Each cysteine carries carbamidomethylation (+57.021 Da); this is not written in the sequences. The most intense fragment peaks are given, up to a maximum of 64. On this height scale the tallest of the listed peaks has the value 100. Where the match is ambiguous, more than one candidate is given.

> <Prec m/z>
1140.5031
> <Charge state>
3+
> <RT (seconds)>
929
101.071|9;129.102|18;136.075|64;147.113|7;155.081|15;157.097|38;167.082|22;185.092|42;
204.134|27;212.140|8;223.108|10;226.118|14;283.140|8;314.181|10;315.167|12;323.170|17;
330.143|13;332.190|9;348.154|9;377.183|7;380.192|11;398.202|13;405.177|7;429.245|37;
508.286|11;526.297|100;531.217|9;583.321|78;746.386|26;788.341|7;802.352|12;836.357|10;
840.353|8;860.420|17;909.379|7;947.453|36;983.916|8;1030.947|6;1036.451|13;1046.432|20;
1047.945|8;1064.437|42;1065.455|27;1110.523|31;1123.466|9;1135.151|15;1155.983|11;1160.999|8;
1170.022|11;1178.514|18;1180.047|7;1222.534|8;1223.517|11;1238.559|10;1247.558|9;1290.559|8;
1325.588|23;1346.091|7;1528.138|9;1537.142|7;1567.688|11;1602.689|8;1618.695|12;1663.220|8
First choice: PSYGSGYQSHPGQQQSYNQSQYSNYGPPQGK (confidence 0.99)
Mods: none
Elemental formula: C148H207N43O52
Mass error: -0.0 ppm
Share of listed intensity explained: 82%
Bond coverage: 20 of 30
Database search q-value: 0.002
Protein's organism: Pteropus alecto
Measured neutral mass: 3418.487 Da
Stretches of unproven order: P1-S2, S5-Q8, S9-H10, P11-Q15, S16-Y17
Peaks accounted for: 101.071 [imm. Q], 129.102 [y1-H2O], 136.075 [imm. Y], 147.113 [y1], 155.081 [internal PG], 157.097 [a2], 167.082 [b2-H2O], 185.092 [b2], 204.134 [y2], 226.118 [internal PQ], 283.140 [internal PGQ], 314.181 [y3-H2O], 315.167 [y3-NH3], 323.170 [internal PPQ], 330.143 [b3-H2O], 332.190 [y3], 348.154 [b3], 377.183 [a4], 380.192 [internal GPPQ], 405.177 [b4], 429.245 [y4], 526.297 [y5], 531.217 [b6-H2O], 583.321 [y6], 746.386 [y7], 836.357 [b16-H2O^2+], 840.353 [b8], 860.420 [y8], 909.379 [b9-H2O], 947.453 [y9], 983.916 [b18^2+], 1036.451 [a10], 1046.432 [b10-H2O], 1047.945 [b19^2+], 1064.437 [b10], 1110.523 [y10], 1170.022 [y21-NH3^2+], 1178.514 [y21^2+], 1238.559 [y11], 1290.559 [y23^2+], 1325.588 [y12], 1346.091 [y24-NH3^2+], 1528.138 [y28-NH3^2+], 1567.688 [y14], 1602.689 [b15]

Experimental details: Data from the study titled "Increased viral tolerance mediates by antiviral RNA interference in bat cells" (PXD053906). The material is from Pteropus alecto. The enzyme used for digestion was trypsin. Spectra were recorded on Q Exactive HF using HCD fragmentation.